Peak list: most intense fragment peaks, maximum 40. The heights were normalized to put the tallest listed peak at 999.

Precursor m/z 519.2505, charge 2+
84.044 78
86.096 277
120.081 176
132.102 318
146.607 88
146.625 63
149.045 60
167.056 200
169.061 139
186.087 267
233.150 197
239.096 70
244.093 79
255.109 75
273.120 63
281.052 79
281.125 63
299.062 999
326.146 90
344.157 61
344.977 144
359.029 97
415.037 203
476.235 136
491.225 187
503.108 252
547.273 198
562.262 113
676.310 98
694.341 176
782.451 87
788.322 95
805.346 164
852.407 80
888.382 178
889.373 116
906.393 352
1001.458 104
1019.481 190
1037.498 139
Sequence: GQSAFANETL (confidence 0.99)
PTMs: none; Formula: C44H68N12O17; Monoisotopic mass: 1036.4825 Da; Mass error: +3.8 ppm; Bond coverage: 8 of 9; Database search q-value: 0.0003; Source protein: YTH domain-containing family protein 2 (YTHDF2, Q9Y5A9); Observed mass: 1036.486 Da
Annotation:
mz,ion
906.39,b9
132.10,y1
86.10,imm(L/I)
186.09,b2
547.27,y5
233.15,y2
491.23,b5
888.38,b9-H2O
694.34,y6
120.08,imm(F)
805.35,b8
169.06,b2-NH3
476.24,y4
889.37,b9-NH3
562.26,b6
676.31,b7
788.32,b8-NH3
326.15,b4-H2O
852.41,y8
244.09,int(NE)
84.04,imm(E-H2O)
255.11,b3-H2O
273.12,b3
344.16,b4

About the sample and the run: Sample source (organism): Homo sapiens. Sample details: run type: fraction series; strain: SK-N-MC expressing HLA-A*02:01; material: cells; health: Ewing sarcoma; treatment: untreated; extract: HLA class I peptides (bb7.2 immunoprecipitation); fraction: 6. Which protease was used? None; the peptides were measured undigested. The spectra were recorded on Orbitrap Fusion.